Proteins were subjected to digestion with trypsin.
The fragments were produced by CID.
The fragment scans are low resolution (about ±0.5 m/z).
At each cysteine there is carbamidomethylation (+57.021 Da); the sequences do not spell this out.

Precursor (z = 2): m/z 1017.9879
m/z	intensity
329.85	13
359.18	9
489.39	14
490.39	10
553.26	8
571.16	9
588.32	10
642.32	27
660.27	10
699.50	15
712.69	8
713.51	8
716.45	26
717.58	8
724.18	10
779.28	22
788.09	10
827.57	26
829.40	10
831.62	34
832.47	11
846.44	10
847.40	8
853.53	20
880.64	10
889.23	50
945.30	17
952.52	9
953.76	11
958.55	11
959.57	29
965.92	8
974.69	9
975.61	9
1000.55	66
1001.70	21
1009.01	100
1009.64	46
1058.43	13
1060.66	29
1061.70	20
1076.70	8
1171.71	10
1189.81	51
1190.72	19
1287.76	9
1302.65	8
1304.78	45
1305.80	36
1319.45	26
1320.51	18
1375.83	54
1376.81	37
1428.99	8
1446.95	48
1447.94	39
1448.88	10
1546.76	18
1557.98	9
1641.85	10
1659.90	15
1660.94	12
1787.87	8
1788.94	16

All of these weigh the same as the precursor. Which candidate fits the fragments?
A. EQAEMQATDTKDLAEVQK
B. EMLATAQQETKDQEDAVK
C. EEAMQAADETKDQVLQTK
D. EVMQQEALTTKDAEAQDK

Chosen: C (EEAMQAADETKDQVLQTK).

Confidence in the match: firm, 99%
Labelled peaks: 489.39 is y4; 588.32 is y5; 642.32 is b6-H2O; 660.27 is b6; 699.50 is y6-NH3; 716.45 is y6; 717.58 is y6 M+1; 724.18 is y13^2+; 788.09 is y14^2+; 829.40 is b8-NH3; 831.62 is y7; 832.47 is y7 M+1; 846.44 is b8; 853.53 is y15^2+; 889.23 is y16^2+; 953.76 is y17^2+; 958.55 is b9-NH3; 959.57 is y8; 975.61 is b9; 1009.01 is prec-H2O^2+; 1058.43 is b10-H2O; 1060.66 is y9; 1061.70 is y9 M+1; 1076.70 is b10; 1171.71 is y10-H2O; 1189.81 is y10; 1190.72 is y10 M+1; 1287.76 is y11-NH3; 1302.65 is b12-NH3; 1304.78 is y11; 1305.80 is y11 M+1; 1319.45 is b12; 1320.51 is b12 M+1; 1375.83 is y12; 1376.81 is y12 M+1; 1446.95 is y13; 1447.94 is y13 M+1; 1546.76 is b14; 1641.85 is b15-H2O; 1659.90 is b15; 1660.94 is b15 M+1; 1787.87 is b16